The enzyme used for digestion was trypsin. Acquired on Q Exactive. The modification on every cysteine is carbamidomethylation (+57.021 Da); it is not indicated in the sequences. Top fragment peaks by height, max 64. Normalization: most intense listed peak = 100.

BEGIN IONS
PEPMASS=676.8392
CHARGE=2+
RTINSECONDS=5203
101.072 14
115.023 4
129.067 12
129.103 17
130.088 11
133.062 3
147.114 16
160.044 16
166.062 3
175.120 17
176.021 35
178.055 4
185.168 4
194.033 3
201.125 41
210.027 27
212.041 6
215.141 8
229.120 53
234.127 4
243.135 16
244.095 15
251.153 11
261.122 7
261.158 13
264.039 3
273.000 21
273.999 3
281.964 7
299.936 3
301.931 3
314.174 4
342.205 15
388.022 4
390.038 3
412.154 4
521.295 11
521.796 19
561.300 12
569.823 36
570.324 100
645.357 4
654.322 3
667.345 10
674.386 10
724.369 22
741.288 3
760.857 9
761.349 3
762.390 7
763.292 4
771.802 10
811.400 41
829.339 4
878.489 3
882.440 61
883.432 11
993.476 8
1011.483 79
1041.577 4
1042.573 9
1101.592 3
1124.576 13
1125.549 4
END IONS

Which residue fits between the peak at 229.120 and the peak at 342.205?
Between the peaks lies a gap of 113.085, matching leucine or isoleucine (L/I), for which the residue mass is 113.084.

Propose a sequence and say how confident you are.
DLIEASGYETVR
Estimated confidence: very strong

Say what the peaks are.
175.120: y1+ | 667.345: y5+ | 724.369: y6+ | 811.400: y7+ | 882.440: y8+ | 1011.483: y9+ | 1124.576: y10+ | 229.120: b2+ | 342.205: b3+ | 993.476: y9-H2O+ | 201.125: a2+ | 314.174: IEA internal